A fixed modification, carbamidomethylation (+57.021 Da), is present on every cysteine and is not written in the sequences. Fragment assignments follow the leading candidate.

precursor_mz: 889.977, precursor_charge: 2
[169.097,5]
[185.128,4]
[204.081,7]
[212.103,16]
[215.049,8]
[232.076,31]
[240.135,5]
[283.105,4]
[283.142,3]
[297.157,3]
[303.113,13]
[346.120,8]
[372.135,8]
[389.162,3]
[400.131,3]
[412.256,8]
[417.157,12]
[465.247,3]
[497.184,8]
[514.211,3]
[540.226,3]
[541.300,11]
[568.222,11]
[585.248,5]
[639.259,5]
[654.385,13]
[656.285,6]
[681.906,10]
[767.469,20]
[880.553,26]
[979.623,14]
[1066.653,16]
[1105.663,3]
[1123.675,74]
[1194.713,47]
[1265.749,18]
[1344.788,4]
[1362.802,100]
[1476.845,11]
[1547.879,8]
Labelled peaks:
- 185.128: y1 +R[Label:13C(6)15N(4)]
- 412.256: y3 +NL
- 541.300: y4 +E
- 654.385: y5 +L
- 767.469: y6 +L
- 880.553: y7 +I
- 979.623: y8 +V
- 1066.653: y9 +S
- 1123.675: y10 +G
- 1194.713: y11 +A
- 1265.749: y12 +A
- 1362.802: y13 +P
- 681.906: y13++
- 1476.845: y14 +N
- 1547.879: y15 +A
- 232.076: b2 +AC
- 303.113: b3 +A
- 417.157: b4 +N
- 514.211: b5 +P
- 585.248: b6 +A
- 656.285: b7 +A
- 1105.663: y10-H2O
- 1344.788: y13-H2O
- 400.131: b4-NH3
- 497.184: b5-NH3
- 568.222: b6-NH3
- 639.259: b7-NH3
- 204.081: a2
- 389.162: a4
- 169.097: internal-PA
- 212.103: internal-NP
- 240.135: internal-PAA
- 283.142: internal-ANP
- 297.157: internal-PAAG
- 346.120: internal-CAN
Peptide: ACANPAAGSVILLENLR[Label:13C(6)15N(4)]
Estimated confidence: 0.99
Modifications: a heavy SILAC label on R17; Molecular formula: C69[13C]6H129N19[15N]4O24S; Calculated monoisotopic mass: 1777.9384 Da; Bonds covered: 14 of 16; Precursor neutral mass: 1777.939 Da

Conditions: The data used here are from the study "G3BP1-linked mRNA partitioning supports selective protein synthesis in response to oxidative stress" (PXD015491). Sample: Homo sapiens. Conditions of this sample: strain: PC-3; material: cells; extract: streptavidin pull-down of APEX-biotinylated proteins; silac mix: light empty-vector APEX control and heavy APEX-G3BP1. The protease here was trypsin. Acquired on Orbitrap Fusion Lumos with HCD.